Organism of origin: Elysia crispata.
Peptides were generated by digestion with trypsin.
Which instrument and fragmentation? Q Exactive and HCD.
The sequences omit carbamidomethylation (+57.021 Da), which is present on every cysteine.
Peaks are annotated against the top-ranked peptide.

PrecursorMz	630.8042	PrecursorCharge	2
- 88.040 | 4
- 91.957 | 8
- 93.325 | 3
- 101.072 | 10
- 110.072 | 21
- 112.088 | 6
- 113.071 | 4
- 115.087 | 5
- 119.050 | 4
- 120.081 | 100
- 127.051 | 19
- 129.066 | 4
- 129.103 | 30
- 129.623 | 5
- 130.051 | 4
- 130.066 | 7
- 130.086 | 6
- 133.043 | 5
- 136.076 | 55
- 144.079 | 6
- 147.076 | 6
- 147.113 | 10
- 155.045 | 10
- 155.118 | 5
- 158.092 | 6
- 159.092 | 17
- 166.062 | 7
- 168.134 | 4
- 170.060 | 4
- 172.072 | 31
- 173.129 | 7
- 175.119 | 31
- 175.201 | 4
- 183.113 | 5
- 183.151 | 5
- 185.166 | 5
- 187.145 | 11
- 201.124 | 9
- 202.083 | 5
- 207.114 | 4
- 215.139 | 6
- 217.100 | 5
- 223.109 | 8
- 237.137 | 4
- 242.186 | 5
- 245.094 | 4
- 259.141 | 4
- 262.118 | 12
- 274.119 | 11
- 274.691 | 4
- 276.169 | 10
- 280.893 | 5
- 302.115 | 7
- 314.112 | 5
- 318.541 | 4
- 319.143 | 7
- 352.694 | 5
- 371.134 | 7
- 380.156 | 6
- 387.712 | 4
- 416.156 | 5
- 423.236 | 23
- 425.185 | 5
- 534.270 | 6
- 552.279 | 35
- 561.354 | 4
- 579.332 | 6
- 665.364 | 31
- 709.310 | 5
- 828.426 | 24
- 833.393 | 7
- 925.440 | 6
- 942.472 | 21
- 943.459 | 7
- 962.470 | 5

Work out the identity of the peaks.
mz,ion
175.12,y1 +R
276.17,y2 +T
423.24,y3 +F
552.28,y4 +E
665.36,y5 +L
828.43,y6 +Y
942.47,y7 +N
172.07,b2 +GN
319.14,b3 +F
158.09,y1-NH3
259.14,y2-NH3
534.27,y4-H2O
925.44,y7-NH3
155.05,b2-NH3
302.12,b3-NH3
416.16,b4-NH3
144.08,a2
262.12,internal-NF
425.19,internal-FNY
112.09,immonium R-NH3
120.08,immonium F
136.08,immonium Y

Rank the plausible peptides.
GNFNYLEFTR, high, 99%